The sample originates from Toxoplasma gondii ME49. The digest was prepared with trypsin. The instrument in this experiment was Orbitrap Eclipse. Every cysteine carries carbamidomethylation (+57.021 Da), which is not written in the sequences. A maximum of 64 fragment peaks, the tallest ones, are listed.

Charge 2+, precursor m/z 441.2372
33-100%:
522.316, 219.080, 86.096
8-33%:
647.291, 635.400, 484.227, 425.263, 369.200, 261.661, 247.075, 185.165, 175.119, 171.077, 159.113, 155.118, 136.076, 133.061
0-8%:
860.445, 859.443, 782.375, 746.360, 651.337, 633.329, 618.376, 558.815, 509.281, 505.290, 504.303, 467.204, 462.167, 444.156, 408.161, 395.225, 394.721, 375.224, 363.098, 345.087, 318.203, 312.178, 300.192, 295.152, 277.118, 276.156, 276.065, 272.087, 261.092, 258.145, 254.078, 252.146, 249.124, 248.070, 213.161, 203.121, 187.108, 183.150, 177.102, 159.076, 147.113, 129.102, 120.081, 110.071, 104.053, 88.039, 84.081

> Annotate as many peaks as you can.
mz,ion
175.119,y1
312.178,y2
425.263,y3
522.316,y4
261.661,y4++
635.400,y5
318.203,y5++
247.075,b2
295.152,y2-NH3
504.303,y4-H2O
505.290,y4-NH3
618.376,y5-NH3
88.039,a1
219.080,a2
86.096,imm L/I
104.053,imm M
110.071,imm H

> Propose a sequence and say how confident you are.
DMLPLHR
Match probability: 99%

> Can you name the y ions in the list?
y1, y2, y3, y4 and y5.

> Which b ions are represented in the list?
b2.